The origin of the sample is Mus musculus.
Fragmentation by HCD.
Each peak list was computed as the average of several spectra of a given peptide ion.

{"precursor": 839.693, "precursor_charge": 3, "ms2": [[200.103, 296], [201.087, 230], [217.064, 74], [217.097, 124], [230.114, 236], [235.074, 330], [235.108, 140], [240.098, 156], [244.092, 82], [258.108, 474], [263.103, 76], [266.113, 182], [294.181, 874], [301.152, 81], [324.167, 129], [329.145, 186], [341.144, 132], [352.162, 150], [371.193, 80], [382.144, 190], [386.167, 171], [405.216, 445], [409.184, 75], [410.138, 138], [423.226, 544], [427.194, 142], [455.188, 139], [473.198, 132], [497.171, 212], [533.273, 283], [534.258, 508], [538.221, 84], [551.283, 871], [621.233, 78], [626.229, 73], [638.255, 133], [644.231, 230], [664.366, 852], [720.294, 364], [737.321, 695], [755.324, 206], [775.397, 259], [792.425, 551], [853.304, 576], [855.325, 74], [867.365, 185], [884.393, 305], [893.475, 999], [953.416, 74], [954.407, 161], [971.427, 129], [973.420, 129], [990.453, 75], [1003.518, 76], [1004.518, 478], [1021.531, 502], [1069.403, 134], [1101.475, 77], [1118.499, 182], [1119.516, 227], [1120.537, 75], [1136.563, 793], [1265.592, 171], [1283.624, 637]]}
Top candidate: AGAEGSS[Phospho]NVFSM[Oxidation]FDQTQIQEFK
Match confidence: 0.65
Also possible: AGAEGS[Phospho]SNVFSM[Oxidation]FDQTQIQEFK (prob. 0.30)
Positional isomers that this scan does not fully resolve.
From protein: Myosin regulatory light chain 11 (Myl11, P97457)
Residues: 10-31
Organism: Mus musculus
Peak annotations (best match): 893.475 -> y7, 294.181 -> y2, 551.283 -> y4, 664.366 -> y5, 1136.563 -> y9, 1283.624 -> y10, 853.304 -> b9, 792.425 -> y6, 423.226 -> y3, 534.258 -> y4-17, 1021.531 -> y8, 258.108 -> internal QE, 405.216 -> y3-18, 235.074 -> internal SM[Oxidation], 200.103 -> b3, 533.273 -> y4-18, 775.397 -> y6-17, 230.114 -> internal QT, 201.087 -> internal AE, 497.171 -> internal SM[Oxidation]FD, 382.144 -> internal FSM[Oxidation], 329.145 -> b4, 386.167 -> b5, 240.098 -> internal QE-18, 235.108 -> internal FS, 455.188 -> b6-18, 410.138 -> internal M[Oxidation]FD, 1069.403 -> b11-18, 473.198 -> b6, 217.097 -> internal FS-18, 244.092 -> internal DQ, 301.152 -> a4, 371.193 -> internal IQE, 1003.518 -> y8-18, 263.103 -> internal FD, 217.064 -> internal SM[Oxidation]-18